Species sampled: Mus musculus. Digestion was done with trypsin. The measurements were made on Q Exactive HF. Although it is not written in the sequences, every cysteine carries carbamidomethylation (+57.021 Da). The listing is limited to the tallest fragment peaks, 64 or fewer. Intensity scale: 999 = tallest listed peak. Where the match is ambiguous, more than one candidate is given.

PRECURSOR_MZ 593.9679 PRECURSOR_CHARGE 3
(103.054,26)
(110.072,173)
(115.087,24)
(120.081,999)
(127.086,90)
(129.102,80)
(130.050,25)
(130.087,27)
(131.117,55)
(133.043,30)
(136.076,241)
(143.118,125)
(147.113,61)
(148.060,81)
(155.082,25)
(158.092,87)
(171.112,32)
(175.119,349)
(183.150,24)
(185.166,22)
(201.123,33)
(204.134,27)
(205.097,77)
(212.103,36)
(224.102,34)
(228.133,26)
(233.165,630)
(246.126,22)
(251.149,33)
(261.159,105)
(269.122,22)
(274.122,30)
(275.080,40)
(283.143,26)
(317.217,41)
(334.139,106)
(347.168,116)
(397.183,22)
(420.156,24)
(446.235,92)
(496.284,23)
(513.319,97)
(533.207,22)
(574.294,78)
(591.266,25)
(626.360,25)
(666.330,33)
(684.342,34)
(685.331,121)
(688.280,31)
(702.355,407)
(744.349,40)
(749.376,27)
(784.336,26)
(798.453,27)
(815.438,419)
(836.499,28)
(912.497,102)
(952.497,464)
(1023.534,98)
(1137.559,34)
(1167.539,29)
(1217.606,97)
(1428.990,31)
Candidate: FINGPNNAHIQQVGDR (99%)
Elemental formula: C76H118N26O24
Precursor error: +0.4 ppm
Bond coverage: 9 of 15
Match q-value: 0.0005
Measured neutral mass: 1778.882 Da
Peptide ends: one end was not made by the enzyme
Identified fragments: 120.081: F immonium | 233.165: a2 | 952.497: y8 | 815.438: y7 | 702.355: y6 | 175.119: y1 | 110.072: H immonium | 685.331: y6-NH3 | 347.168: y3 | 261.159: b2 | 1023.534: y9 | 446.235: y4 | 127.086: GP-CO internal | 158.092: y1-NH3 | 574.294: y5 | 212.103: PN internal | 684.342: y6-H2O | 666.330: y12-NH3++ | 251.149: HI internal | 228.133: IN internal | 155.082: GP internal | 397.183: PNNA internal